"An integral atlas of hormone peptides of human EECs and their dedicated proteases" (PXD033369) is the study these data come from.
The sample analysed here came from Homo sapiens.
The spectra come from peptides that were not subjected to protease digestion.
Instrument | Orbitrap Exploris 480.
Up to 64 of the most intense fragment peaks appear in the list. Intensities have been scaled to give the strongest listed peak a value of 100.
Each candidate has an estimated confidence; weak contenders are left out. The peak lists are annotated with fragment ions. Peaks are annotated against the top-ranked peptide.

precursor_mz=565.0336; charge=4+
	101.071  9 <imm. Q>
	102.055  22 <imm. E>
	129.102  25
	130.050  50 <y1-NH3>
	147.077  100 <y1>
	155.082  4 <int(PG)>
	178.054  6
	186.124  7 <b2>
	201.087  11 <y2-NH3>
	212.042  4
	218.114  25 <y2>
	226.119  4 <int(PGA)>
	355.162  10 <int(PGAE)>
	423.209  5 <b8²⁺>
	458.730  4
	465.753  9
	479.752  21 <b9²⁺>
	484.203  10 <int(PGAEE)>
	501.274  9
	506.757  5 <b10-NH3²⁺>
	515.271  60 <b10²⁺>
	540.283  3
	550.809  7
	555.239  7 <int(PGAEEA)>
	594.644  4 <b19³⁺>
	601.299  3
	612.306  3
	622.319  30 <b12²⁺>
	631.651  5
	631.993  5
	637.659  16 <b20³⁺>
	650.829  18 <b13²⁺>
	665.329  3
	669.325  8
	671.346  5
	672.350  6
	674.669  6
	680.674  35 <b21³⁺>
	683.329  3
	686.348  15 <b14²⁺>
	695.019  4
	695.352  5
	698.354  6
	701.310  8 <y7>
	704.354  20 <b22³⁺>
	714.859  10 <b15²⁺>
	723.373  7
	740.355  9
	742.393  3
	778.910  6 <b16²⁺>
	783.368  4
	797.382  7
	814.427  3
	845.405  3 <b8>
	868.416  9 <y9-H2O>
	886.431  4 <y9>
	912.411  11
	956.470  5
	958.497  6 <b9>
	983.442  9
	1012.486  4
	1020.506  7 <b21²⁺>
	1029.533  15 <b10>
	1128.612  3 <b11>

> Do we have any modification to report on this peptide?
Negative.

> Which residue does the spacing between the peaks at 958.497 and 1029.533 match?
The residue matching the gap of 71.036 is alanine (A), residue mass 71.037.

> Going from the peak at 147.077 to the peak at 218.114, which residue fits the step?
Gap of 71.037 observed, consistent with residue mass 71.037 for alanine (A).

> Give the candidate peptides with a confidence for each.
KGESRSEALAVDGAGKPGAEEAQ
Estimated confidence: 99%

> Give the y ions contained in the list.
y1, y2, y7 and y9.

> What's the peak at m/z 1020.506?
m/z 1020.506, ion b21²⁺, the first 21 residues (KGESRSEALAVDGAGKPGAEE), charge 2+.

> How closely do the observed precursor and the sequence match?
The calculated m/z equals 565.0318; accordingly, the error equals +3.1 ppm.

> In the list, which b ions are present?
b2, b8, b9, b10, b11, b12, b13, b14, b15, b16, b19, b20, b21 and b22.